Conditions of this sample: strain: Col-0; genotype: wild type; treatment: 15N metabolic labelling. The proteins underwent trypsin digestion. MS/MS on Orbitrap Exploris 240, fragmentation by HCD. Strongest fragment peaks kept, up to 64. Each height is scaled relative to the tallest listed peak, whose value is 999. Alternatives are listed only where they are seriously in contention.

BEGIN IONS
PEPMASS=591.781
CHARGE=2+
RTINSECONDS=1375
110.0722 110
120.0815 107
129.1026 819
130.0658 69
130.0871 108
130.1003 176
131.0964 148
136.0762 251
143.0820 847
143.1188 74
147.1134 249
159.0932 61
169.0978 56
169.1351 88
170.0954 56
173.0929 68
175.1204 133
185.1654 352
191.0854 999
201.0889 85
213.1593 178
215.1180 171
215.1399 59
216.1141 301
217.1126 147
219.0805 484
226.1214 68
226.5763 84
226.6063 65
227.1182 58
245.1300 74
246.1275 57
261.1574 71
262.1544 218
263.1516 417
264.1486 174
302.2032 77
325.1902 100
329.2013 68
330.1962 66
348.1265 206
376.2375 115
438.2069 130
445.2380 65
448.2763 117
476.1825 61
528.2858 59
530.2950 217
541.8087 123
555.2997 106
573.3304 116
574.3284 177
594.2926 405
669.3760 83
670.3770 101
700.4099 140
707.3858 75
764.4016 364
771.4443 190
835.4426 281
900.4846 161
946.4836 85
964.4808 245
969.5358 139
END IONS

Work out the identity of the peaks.
| m/z | ion |
|---|---|
| 129.1026 | y1-18 |
| 130.0871 | y1-17 |
| 147.1134 | y1 |
| 191.0854 | a2 |
| 219.0805 | b2 |
| 348.1265 | b3 |
| 438.2069 | y4 |
| 476.1825 | b5 |
| 530.2950 | y6-64 |
| 594.2926 | y6 |
| 707.3858 | y7 |
| 764.4016 | y8 |
| 771.4443 | y9-64 |
| 835.4426 | y9 |
| 900.4846 | y10-64 |
| 946.4836 | y10-18 |
| 964.4808 | y10 |

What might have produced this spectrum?
SMEAGIGVM[Oxidation]GSK
Match confidence: 99%

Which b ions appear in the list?
b2, b3 and b5.

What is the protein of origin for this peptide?
Large ribosomal subunit protein uL3c (RPL3A, Q9SKX4), residues 51 to 62; the same sequence is also encoded elsewhere (other genes: 1).

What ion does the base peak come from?
m/z 191.0854 is a2: the first 2 residues (SM), charge 1+, minus CO.

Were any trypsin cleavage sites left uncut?
No, none.